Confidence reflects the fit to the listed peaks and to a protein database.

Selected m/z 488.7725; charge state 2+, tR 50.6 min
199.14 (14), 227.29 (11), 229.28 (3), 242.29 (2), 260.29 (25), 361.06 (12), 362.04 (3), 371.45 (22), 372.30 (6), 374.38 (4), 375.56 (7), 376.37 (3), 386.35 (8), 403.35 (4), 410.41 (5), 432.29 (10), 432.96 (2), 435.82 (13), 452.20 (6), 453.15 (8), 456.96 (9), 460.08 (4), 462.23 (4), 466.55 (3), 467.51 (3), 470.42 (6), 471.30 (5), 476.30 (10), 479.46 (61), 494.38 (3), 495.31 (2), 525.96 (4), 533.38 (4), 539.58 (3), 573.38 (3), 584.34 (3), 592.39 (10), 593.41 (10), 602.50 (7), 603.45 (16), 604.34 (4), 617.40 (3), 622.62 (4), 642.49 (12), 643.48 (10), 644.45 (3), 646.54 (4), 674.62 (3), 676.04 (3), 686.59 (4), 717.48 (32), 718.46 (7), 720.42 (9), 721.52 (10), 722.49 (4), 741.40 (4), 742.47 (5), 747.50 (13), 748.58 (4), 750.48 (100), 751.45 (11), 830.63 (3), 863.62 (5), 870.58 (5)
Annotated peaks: a2 199.14 | b2 227.29 | y2-H2O 242.29 | y2 260.29 | b3 374.38 | y7^2+ 432.29 | y4-H2O 470.42 | precursor-H2O^2+ 479.46 | b5-H2O 584.34 | b5 602.50 | y5 603.45 | y5 isotope 604.34 | b6 717.48 | b6 isotope 718.46 | y6 750.48 | y6 isotope 751.45 | b7 830.63 | y7 863.62
Candidate: LLM[+15.9949]DIDLK 99%
Mods: oxidation on M3
Theoretical neutral mass: 975.5311 Da
Precursor error: -0.6 ppm
Matched intensity: 54%
Cleavages seen: 6 of 7
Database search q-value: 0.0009
Species: Mus musculus
Measured neutral mass: 975.530 Da

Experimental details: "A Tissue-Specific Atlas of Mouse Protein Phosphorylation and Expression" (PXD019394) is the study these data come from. This sample is of Mus musculus origin. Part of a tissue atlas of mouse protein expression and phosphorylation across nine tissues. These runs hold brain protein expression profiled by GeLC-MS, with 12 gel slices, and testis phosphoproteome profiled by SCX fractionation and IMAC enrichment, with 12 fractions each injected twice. The sample: run type: fraction series; material: brain; extract: whole proteome, in-gel tryptic digest; fraction: 1. The digestion used trypsin. Acquired on LTQ Orbitrap with CID. Fragment tolerance: 0.5 m/z.